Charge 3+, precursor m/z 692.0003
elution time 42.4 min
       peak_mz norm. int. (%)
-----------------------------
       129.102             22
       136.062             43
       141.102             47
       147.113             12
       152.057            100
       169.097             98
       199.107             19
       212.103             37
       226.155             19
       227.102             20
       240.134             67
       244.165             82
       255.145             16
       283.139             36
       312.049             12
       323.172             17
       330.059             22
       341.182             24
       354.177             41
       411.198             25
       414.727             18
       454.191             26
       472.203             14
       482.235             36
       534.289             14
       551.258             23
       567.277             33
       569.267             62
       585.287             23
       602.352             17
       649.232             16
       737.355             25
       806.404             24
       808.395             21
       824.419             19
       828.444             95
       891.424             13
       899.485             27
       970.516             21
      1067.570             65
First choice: AAS(ph)AAGASPAATPAAPESGTIPK, 95%
Modifications: phosphorylation on S3
Mass error: +0.5 ppm
Bond coverage: 7 of 22
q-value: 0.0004
Species: Mus musculus
Order not shown by the fragments: A1-T12, P16-E17, S18-I21
Peak annotations: 129.102 [y1-H2O], 141.102 [internal PA-CO], 147.113 [y1], 169.097 [internal PA], 199.107 [internal TP], 212.103 [b3-H3PO4], 226.155 [y2-H2O], 227.102 [internal PE], 240.134 [internal PAA], 244.165 [y2], 283.139 [b4-H3PO4], 341.182 [internal PAAT], 354.177 [b5-H3PO4], 411.198 [b6-H3PO4], 414.727 [y8 2+], 472.203 [internal PESGT], 482.235 [b7-H3PO4], 534.289 [y11 2+], 569.267 [b8-H3PO4], 585.287 [internal PESGTI], 602.352 [y6], 649.232 [b8-H2O], 737.355 [b10-H3PO4], 808.395 [b11-H3PO4], 828.444 [y8], 899.485 [y9], 970.516 [y10], 1067.570 [y11]

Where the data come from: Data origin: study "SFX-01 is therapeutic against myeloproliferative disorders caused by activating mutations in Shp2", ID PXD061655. The sample was taken from Mus musculus. Sample details: material: CD11b+ myeloid bone marrow cells; genotype: Ptpn11 D61G heterozygous; time: 2 h; medium: serum-free medium; extract: TiO2-enriched phosphopeptides. Digestion protease: trypsin. The instrument used was Q Exactive.